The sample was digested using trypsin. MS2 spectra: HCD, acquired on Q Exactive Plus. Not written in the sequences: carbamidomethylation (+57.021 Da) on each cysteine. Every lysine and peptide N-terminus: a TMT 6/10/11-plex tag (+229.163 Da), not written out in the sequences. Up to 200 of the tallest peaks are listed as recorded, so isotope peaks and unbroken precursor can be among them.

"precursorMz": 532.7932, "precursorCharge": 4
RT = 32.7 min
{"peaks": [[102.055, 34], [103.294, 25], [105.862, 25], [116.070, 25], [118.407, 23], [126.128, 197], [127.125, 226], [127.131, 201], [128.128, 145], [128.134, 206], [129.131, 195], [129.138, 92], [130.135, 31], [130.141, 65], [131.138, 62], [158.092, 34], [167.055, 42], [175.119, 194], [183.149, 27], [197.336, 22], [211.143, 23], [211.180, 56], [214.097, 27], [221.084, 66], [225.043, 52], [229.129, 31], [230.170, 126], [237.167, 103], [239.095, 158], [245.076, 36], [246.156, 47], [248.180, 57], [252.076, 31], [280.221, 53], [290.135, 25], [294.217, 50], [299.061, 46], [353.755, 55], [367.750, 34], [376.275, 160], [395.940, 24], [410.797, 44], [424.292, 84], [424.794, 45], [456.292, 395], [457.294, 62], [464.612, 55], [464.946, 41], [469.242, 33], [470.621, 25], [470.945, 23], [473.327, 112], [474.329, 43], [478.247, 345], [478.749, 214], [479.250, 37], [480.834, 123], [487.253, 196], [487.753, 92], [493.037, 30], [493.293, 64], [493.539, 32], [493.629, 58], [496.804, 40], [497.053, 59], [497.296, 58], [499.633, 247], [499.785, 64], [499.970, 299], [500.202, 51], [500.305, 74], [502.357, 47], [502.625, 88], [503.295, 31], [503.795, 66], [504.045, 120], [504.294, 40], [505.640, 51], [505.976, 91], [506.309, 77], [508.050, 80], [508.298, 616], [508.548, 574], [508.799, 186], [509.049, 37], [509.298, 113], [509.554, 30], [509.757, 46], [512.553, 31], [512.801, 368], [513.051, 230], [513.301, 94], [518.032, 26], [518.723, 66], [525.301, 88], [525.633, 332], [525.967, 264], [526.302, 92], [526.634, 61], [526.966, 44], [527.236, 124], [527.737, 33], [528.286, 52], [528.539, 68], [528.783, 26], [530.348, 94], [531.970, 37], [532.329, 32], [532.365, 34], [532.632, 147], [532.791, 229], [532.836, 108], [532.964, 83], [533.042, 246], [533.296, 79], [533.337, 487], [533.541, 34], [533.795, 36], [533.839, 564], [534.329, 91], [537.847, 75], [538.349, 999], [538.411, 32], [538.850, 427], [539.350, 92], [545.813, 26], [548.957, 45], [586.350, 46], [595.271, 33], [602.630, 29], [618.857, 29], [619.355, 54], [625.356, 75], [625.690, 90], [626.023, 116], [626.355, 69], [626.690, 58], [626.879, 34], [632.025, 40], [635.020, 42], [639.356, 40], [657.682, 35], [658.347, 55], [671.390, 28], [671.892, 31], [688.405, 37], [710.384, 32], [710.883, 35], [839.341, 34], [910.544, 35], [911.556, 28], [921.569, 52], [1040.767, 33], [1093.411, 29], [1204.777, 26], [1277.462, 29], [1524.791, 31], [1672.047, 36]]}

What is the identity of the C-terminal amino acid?
Arginine, i.e. R.

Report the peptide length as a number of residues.
Residue count: 13.

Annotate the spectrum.
175.119 (y1 +R); 246.156 (y2 +A); 456.292 (y4 +PI); 527.236 (y8++); 294.217 (b1++ +K); 367.750 (b2++ +F); 424.292 (b3++ +L); 480.834 (b4++ +L); 538.349 (b5++ +D); 464.612 (b7+++ +CR); 502.625 (b8+++ +N); 158.092 (y1-NH3); 229.129 (y2-NH3); 639.356 (y6-H3PO4); 478.247 (y8-H3PO4++); 518.723 (y8-NH3++); 508.298 (p-H3PO4++++); 528.286 (p-H2O++++); 528.539 (p-NH3++++); 532.791 (p++++); 230.170 (cleaved tag); 126.128 (reporter); 127.125 (reporter); 127.131 (reporter); 128.128 (reporter); 128.134 (reporter); 129.131 (reporter); 129.138 (reporter); 130.135 (reporter); 130.141 (reporter); 131.138 (reporter); 424.794 (b3++ iso1); 457.294 (y4 iso1); 464.946 (b7+++ iso1); 478.749 (y8-H3PO4++ iso1); 479.250 (y8-H3PO4++ iso2); 508.548 (p-H3PO4++++ iso1); 508.799 (p-H3PO4++++ iso2); 509.049 (p-H3PO4++++ iso3); 527.737 (y8++ iso1); 533.042 (p++++ iso1); 533.296 (p++++ iso2); 538.850 (b5++ iso1); 539.350 (b5++ iso2)

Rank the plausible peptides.
- KFLLDCRNS[Phospho]PIAR	0.99

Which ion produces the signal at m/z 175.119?
Assignment for m/z 175.119: y1, i.e. the last residue (R), charge 1+.

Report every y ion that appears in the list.
y1, y2, y4 and y8.